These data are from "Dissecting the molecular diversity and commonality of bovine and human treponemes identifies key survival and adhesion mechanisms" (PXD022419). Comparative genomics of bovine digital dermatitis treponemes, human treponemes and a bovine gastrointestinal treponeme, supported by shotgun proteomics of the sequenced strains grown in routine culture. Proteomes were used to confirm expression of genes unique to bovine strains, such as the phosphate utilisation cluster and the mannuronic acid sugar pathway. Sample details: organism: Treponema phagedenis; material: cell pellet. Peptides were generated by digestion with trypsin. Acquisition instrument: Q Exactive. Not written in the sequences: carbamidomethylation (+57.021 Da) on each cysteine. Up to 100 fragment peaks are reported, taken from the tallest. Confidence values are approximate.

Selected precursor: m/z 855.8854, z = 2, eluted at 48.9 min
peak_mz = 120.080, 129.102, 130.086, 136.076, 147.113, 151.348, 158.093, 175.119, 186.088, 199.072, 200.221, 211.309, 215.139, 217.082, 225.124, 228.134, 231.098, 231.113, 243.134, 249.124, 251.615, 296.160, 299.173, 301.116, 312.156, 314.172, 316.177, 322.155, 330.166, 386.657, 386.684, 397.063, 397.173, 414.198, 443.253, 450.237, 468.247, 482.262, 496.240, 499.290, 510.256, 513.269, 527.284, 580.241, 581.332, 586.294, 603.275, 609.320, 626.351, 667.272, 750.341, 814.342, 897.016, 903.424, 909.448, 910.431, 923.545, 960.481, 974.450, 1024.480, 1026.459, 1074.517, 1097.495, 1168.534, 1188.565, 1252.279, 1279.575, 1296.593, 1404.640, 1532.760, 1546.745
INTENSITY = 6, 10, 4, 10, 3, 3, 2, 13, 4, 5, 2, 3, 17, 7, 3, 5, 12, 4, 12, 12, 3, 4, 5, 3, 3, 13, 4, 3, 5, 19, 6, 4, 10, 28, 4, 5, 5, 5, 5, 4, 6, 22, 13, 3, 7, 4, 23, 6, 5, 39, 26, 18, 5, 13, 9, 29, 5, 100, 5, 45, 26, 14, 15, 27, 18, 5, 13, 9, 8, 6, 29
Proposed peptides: {"ELSENNPLFSEEM(ox)R": 0.99}
Modifications: oxidation on M13; Chemical formula: C71H111N19O28S; Monoisotopic mass: 1709.7567 Da; Precursor error: -0.2 ppm; Intensity explained: 43%; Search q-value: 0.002; Measured neutral mass: 1709.756 Da; Order taken from the database: E1-L2, E4-N6, P7-L8
Ions assigned:
120.080 → Imm-F
158.093 → y1-NH3
175.119 → y1
215.139 → a2
225.124 → b2-H2O
243.134 → b2
312.156 → b3-H2O
322.155 → y2
330.166 → b3
580.241 → y4
603.275 → y5-CH4SO
667.272 → y5
750.341 → y6-CH4SO
814.342 → y6
960.481 → y8-CH4SO
1024.480 → y8
1074.517 → y9-CH4SO
1188.565 → y10-CH4SO
1404.640 → y12-CH4SO